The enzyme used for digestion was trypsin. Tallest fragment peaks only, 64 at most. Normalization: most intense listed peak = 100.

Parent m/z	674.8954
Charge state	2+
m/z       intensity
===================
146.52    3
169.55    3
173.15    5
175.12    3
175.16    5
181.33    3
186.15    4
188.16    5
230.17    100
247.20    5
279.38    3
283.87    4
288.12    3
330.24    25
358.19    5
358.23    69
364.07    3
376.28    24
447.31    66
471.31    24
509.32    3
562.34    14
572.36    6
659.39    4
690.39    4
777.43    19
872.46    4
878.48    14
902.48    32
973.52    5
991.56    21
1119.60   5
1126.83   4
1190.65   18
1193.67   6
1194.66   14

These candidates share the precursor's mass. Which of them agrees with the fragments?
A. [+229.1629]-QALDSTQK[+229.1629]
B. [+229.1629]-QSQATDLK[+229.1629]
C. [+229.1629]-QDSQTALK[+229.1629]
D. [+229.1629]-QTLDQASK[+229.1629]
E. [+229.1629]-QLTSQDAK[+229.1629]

Candidate E. Matches among the b and y ions: 4 for A, 4 for B, 4 for C, 6 for D and 13 for E.

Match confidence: near certain, 99%
Assigned peaks:
230.17	tag ion
330.24	a1
358.23	b1
376.28	y1
447.31	y2
471.31	b2
562.34	y3
572.36	b3
659.39	b4
690.39	y4
777.43	y5
878.48	y6
902.48	b6
973.52	b7
991.56	y7